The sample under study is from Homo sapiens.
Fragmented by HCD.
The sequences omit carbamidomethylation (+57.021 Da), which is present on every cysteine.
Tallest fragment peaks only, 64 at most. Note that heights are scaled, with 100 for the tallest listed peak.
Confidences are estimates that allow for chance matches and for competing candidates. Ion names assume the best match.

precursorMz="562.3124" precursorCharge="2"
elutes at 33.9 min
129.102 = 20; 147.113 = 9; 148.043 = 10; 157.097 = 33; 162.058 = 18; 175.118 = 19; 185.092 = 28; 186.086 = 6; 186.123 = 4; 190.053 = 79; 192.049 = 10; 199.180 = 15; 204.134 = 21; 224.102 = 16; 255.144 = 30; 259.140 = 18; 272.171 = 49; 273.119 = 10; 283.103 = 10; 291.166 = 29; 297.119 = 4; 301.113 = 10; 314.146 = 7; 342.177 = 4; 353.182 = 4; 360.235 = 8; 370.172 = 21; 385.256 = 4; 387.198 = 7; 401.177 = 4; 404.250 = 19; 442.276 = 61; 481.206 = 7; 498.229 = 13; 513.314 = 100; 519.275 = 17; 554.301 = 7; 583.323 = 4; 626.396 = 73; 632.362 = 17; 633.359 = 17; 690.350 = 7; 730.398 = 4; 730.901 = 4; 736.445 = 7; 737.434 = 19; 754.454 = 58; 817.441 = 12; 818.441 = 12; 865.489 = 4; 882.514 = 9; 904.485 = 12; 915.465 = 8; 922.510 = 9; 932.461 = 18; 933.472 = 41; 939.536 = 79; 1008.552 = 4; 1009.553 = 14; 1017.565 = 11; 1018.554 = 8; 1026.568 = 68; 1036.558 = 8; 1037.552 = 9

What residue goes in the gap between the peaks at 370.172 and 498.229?
Observed difference: 128.057. Matching residue: glutamine (Q). Residue mass: 128.059.

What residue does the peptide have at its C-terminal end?
Arginine, R.

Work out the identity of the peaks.
175.118 y1, 272.171 y2, 385.256 y3, 442.276 y4, 513.314 y5, 626.396 y6, 754.454 y7, 882.514 y8, 939.536 y9, 1026.568 y10, 185.092 b2, 370.172 b4, 498.229 b5, 255.144 y2-NH3, 737.434 y7-NH3, 865.489 y8-NH3, 922.510 y9-NH3, 1008.552 y10-H2O, 224.102 b3-H2O, 481.206 b5-NH3, 157.097 a2, 342.177 a4, 186.086 int GQ, 273.119 int SGQ, 314.146 int GQQ, 401.177 int SGQQ

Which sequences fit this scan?
PSGQQLAGLPR
Posterior probability: 99%

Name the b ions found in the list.
b2, b4 and b5.

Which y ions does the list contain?
y1, y2, y3, y4, y5, y6, y7, y8, y9 and y10.